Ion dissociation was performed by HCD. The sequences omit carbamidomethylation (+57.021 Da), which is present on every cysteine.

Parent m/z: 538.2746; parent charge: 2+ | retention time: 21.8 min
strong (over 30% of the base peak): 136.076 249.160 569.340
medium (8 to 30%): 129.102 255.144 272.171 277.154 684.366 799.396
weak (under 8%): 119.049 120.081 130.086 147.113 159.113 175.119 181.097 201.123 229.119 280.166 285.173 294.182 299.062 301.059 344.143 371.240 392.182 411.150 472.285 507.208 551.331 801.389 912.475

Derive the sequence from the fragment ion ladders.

In neutral form, the 2+ precursor at m/z 538.2746 has a mass of 1074.535 Da.

The y-ion series, read from the C-terminus, with a start of 19.018 (water plus a proton):
y1 175.119: +156.101 = R
y2 272.171: +97.052 = P
y3 371.240: +99.069 = V
y4 472.285: +101.045 = T
y5 569.340: +97.055 = P
y6 684.366: +115.026 = D
y7 799.396: +115.030 = D
y8 912.475: +113.079 = L/I
Beyond the last y ion, up to the whole peptide (MH+): 163.07 = Y

b ions: N-terminus first, starting mass one proton (1.007):
b2 277.154: +276.147 = tentatively L/I + Y, order unknown
b3 392.182: +115.028 = D
b4 507.208: +115.026 = D

The spectrum matches YLDDPTVPR, whose calculated mass is 1074.535 Da. The ladders do not distinguish L from I.

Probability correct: 0.99
Peak identities: imm(Y) 136.08 | y1 175.12 | internal-TV 201.12 | internal-LD 229.12 | a2 249.16 | y2-NH3 255.14 | y2 272.17 | b2 277.15 | y5++ 285.17 | internal-LDD 344.14 | y3 371.24 | b3 392.18 | y4 472.29 | b4 507.21 | y5-H2O 551.33 | y5 569.34 | y6 684.37 | y7 799.40 | y8 912.48